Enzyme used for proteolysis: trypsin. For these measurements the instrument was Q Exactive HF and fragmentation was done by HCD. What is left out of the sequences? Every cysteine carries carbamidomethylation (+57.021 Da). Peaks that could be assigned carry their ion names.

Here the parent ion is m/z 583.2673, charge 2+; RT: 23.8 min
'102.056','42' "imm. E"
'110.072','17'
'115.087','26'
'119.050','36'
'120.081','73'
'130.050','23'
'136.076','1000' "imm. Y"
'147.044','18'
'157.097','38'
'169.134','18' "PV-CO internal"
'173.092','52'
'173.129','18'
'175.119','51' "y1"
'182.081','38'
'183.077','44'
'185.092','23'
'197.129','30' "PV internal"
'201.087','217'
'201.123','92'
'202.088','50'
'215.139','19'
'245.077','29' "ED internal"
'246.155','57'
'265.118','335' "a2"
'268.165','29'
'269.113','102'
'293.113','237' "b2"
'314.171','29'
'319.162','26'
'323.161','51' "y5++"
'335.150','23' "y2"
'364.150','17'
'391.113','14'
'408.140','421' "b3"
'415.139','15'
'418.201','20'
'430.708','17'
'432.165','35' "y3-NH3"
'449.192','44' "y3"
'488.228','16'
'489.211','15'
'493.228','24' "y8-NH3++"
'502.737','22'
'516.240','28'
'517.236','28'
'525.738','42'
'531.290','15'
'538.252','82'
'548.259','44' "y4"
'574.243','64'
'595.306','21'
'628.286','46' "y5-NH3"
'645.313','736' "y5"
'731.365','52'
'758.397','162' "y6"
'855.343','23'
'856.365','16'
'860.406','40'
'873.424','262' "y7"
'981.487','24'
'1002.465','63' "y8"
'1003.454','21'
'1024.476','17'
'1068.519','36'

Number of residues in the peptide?
9 residues long.

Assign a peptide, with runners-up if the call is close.
YEDLPVNCR
Confidence in the match: very high

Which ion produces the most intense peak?
At m/z 136.076: imm. Y, corresponding to the immonium ion of tyrosine.

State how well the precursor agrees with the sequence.
Theory gives m/z 583.2690; the error is then -2.8 ppm.